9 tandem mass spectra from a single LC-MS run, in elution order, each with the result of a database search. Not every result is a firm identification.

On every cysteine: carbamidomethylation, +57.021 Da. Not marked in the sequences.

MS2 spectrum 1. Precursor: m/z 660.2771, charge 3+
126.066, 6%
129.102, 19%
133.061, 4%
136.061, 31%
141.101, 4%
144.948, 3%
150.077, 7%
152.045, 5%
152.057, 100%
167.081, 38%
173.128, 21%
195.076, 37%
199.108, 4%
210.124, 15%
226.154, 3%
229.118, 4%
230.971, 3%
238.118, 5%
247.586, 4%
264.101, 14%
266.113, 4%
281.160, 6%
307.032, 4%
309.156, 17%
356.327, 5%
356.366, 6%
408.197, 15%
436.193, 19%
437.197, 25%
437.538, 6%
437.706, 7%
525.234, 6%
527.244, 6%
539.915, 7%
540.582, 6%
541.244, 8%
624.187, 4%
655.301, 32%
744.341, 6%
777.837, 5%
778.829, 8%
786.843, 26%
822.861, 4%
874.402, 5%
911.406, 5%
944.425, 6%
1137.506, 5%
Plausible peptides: no reliable match

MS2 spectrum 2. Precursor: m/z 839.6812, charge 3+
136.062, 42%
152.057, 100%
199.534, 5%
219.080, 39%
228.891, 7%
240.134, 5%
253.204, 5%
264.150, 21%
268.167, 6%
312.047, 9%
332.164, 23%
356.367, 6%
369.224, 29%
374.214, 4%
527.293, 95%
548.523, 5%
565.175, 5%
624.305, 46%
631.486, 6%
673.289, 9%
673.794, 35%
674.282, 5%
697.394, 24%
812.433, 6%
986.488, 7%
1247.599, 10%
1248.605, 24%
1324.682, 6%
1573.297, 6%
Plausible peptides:
  KSNCLGTDEDS[+79.9663]QDSSDGIPSAPR isolated at M+1 | very weak
  KS[+79.9663]NCLGTDEDSQDSSDGIPSAPR isolated at M+1 | very weak
  KSNCLGT[+79.9663]DEDSQDSSDGIPSAPR isolated at M+1 | very weak
Localization is not certain.
What each peak is, taking the likeliest candidate: 264.150 y5^2+, 268.167 internal GIP, 527.293 y5, 697.394 y7, 812.433 y8, 986.488 y10

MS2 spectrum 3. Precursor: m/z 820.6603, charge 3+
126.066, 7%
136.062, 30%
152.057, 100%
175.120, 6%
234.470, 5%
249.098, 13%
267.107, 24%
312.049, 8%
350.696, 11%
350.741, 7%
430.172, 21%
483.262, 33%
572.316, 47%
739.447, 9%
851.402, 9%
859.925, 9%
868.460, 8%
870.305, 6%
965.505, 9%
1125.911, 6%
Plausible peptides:
  EHYPVSS[+79.9663]PSS[+79.9663]PS[+79.9663]PPAQPGGVSR | very weak
  EHYPVS[+79.9663]S[+79.9663]PSS[+79.9663]PSPPAQPGGVSR | very weak
  EHYPVSS[+79.9663]PS[+79.9663]S[+79.9663]PSPPAQPGGVSR | very weak
  EHYPVS[+79.9663]SPSS[+79.9663]PS[+79.9663]PPAQPGGVSR | very weak
Localization is not certain.
What each peak is, taking the likeliest candidate: 175.120 y1, 249.098 b2-H2O, 267.107 b2, 350.696 y7^2+, 430.172 b3, 483.262 y10^2+, 572.316 y6, 868.460 y9, 965.505 y10

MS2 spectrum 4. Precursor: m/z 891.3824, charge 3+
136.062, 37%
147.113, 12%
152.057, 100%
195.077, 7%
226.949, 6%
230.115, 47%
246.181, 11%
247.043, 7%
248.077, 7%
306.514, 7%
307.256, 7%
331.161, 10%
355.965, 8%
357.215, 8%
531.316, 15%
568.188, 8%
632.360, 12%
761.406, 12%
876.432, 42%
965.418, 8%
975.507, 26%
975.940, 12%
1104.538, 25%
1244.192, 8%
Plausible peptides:
  TQTPTVQEES[+79.9663]EEEEVDETGVEVK | weak
  TQTPT[+79.9663]VQEESEEEEVDETGVEVK | very weak
  TQT[+79.9663]PTVQEESEEEEVDETGVEVK | very weak
Localization is not certain.
What each peak is, taking the likeliest candidate: 147.113 y1, 230.115 b2, 246.181 y2, 331.161 b3, 357.215 y3-H2O, 531.316 y5, 632.360 y6, 761.406 y7, 876.432 y8, 975.507 y9, 1104.538 y10

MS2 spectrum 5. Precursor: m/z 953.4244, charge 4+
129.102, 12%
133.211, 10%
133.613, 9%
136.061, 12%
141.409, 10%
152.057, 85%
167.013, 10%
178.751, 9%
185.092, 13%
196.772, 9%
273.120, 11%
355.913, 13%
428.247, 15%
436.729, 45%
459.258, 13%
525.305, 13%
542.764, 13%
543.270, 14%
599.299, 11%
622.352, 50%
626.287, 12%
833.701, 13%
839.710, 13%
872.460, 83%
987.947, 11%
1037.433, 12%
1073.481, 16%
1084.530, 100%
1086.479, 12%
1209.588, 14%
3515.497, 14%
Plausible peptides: no reliable match

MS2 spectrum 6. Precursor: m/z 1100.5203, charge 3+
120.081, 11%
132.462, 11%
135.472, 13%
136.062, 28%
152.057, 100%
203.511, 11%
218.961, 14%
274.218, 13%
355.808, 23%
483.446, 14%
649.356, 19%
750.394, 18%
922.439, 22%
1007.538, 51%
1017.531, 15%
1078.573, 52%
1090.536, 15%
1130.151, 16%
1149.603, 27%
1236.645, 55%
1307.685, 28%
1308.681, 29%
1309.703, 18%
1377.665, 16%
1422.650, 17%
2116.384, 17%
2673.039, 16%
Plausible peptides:
  NQENVSHLSVSSAS[+79.9663]PTSSVASAAGSITSSSLQK isolated at M+1 | weak
  NQENVSHLS[+79.9663]VSSASPTSSVASAAGSITSSSLQK isolated at M+1 | very weak
  NQENVSHLSVSS[+79.9663]ASPTSSVASAAGSITSSSLQK isolated at M+1 | very weak
  NQENVSHLSVS[+79.9663]SASPTSSVASAAGSITSSSLQK isolated at M+1 | very weak
Localization is not certain.
What each peak is, taking the likeliest candidate: 649.356 y6, 750.394 y7, 922.439 b8, 1007.538 y10, 1078.573 y11, 1090.536 b10-H2O, 1149.603 y12, 1236.645 y13, 1307.685 y14, 1308.681 y14 13C, 1422.650 b14-H3PO4

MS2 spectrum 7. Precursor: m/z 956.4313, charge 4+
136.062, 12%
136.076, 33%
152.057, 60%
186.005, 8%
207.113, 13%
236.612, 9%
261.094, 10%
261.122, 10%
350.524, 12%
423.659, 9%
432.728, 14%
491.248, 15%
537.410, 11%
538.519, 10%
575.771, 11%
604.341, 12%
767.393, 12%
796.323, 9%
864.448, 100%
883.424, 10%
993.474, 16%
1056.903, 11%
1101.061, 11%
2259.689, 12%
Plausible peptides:
  YAQGFLPEKLPQQDHTTTTDS[+79.9663]EMEEPYLQESK isolated at M+2 | very weak
  YAQGFLPEKLPQQDHTTT[+79.9663]TDSEMEEPYLQESK isolated at M+2 | very weak
  YAQGFLPEKLPQQDHTT[+79.9663]TTDSEMEEPYLQESK isolated at M+2 | very weak
  YAQGFLPEKLPQQDHT[+79.9663]TTTDSEMEEPYLQESK isolated at M+2 | very weak
Localization is not certain.
What each peak is, taking the likeliest candidate: 136.076 Y immonium, 207.113 a2, 261.122 internal PY, 432.728 y7^2+, 491.248 y4, 767.393 y6, 864.448 y7

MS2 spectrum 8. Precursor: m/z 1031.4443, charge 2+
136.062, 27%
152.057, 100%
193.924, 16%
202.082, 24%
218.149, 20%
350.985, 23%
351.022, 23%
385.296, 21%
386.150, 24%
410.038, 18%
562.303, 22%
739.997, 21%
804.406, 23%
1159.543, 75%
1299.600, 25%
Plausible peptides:
  MASNIFGT[+79.9663]PEENQASWAK isolated at M+1 | moderate
  MAS[+79.9663]NIFGTPEENQASWAK isolated at M+1 | very weak
Localization is not certain.
Protein: Jupiter microtubule associated homolog 1 (JPT1, Q9UK76) | Organism: Homo sapiens
What each peak is, taking the likeliest candidate: 202.082 internal SN, 218.149 y2, 386.150 b4-H2O, 562.303 y5, 804.406 y7, 1159.543 y10, 1299.600 y12-H3PO4

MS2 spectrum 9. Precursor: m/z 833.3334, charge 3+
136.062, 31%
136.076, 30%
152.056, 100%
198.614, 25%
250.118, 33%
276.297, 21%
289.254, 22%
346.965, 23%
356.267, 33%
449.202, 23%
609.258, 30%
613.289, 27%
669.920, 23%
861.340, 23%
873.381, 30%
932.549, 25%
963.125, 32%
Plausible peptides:
  YSPTSPTYS[+79.9663]PT[+79.9663]SPVYTPTS[+79.9663]PK | very weak
  YSPTSPTYS[+79.9663]PTS[+79.9663]PVYTPT[+79.9663]SPK | very weak
  YSPTS[+79.9663]PTYS[+79.9663]PTSPVYTPT[+79.9663]SPK | very weak
Localization is not certain.
What each peak is, taking the likeliest candidate: 136.076 Y immonium, 449.202 b4, 609.258 y5, 873.381 y7

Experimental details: Species: Homo sapiens. For digestion, trypsin was used. Fragmentation was carried out by HCD, with Q Exactive as the instrument.